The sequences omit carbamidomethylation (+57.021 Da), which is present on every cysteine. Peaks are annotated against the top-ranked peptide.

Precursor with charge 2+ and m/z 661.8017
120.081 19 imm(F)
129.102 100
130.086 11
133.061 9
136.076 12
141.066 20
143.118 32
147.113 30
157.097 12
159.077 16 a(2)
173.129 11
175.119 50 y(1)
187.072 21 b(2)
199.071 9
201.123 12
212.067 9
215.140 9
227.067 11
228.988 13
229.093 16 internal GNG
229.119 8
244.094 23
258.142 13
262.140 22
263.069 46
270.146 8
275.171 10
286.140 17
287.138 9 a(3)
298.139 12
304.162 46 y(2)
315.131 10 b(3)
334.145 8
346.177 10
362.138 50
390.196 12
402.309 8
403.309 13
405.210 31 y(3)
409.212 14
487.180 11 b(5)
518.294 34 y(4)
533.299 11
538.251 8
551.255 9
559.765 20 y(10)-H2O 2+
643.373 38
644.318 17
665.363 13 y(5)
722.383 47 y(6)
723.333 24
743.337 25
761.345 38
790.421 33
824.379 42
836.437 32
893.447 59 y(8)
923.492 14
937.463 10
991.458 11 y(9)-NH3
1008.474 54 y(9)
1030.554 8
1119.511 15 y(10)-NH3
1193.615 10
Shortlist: {"ADQS[Formyl]GNGFLTER": "very likely, 90%"}
Modified residues: formylation on S4; Mass error: -0.8 ppm; Bonds covered: 10 of 11; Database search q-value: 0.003; Measured neutral mass: 1321.589 Da

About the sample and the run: Sample details: organism: Metallosphaera javensis; material: whole cells; treatment: none (host monoculture). Cleavage enzyme: trypsin. The fragmentation method was HCD, and the measurements were made on Orbitrap Exploris 480.